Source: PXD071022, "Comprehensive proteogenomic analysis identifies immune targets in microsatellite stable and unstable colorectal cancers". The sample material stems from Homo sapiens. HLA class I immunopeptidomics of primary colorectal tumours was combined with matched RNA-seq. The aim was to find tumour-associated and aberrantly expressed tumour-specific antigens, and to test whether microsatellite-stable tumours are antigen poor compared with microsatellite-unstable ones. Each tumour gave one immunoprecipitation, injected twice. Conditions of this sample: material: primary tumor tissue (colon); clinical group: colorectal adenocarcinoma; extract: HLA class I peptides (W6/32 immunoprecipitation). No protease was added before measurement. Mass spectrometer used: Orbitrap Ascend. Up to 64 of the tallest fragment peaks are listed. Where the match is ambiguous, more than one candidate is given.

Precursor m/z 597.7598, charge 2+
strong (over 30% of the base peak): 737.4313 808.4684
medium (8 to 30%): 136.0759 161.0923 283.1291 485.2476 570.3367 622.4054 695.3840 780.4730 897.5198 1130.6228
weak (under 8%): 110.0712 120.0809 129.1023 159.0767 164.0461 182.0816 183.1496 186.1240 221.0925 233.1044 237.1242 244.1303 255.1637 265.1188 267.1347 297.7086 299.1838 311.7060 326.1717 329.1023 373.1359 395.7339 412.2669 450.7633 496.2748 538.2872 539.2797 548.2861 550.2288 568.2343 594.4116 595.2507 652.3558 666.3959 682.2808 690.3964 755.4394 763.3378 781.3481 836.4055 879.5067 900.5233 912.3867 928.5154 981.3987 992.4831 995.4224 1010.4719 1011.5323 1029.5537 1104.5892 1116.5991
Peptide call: NVDEHSVMTY
Posterior probability: 0.90
PTMs: none | Chemical formula: C50H75N13O19S | Calculated monoisotopic mass: 1193.5023 Da | Precursor error: +2.3 ppm | Intensity explained: 15% | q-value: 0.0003 | Neutral mass: 1193.505 Da | Order taken from the database: N1-V2, D3-H5
Labelled peaks: 182.0816 y(1) | 283.1291 y(2) | 981.3987 y(8) | 595.2507 b(5) | 682.2808 b(6) | 781.3481 b(7) | 912.3867 b(8) | 265.1188 y(2)-18 | 763.3378 b(7)-18 | 995.4224 b(9)-18 | 186.1240 a(2) | 110.0712 imm(H) | 136.0759 imm(Y)